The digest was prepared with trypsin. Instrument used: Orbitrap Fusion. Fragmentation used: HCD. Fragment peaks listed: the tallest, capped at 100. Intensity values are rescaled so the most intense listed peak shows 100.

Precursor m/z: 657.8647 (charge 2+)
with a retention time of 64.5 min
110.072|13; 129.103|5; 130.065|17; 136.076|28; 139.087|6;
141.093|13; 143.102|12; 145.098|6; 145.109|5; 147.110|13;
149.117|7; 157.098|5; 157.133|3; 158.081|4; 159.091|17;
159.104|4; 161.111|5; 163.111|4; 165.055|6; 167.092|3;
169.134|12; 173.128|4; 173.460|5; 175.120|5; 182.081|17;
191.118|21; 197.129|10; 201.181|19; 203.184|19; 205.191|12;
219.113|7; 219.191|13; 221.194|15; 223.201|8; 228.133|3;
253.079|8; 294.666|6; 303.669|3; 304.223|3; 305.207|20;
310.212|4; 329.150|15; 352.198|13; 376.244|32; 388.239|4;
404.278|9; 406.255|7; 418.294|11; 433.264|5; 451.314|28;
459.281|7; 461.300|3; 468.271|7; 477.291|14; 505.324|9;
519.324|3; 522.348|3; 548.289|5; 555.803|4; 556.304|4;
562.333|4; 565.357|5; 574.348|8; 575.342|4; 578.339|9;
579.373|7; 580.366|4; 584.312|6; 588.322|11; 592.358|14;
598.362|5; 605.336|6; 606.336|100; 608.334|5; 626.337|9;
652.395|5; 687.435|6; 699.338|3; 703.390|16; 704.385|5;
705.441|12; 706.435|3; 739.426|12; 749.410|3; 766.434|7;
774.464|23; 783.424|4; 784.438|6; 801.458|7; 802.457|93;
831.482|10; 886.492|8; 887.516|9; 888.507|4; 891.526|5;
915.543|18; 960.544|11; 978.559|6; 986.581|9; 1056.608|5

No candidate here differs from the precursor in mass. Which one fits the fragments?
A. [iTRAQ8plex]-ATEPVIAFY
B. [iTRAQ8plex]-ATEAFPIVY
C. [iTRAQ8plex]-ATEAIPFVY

Best fit: A

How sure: near certain, 99%
Ions assigned: 136.076 is imm. Y, 182.081 is y1, 310.212 is internal PVI, 329.150 is y2, 376.244 is b1, 459.281 is b2-18, 477.291 is b2, 578.339 is a3, 588.322 is b3-18, 606.336 is b3, 703.390 is b4, 774.464 is a5, 784.438 is b5-18, 802.457 is b5, 915.543 is b6, 986.581 is b7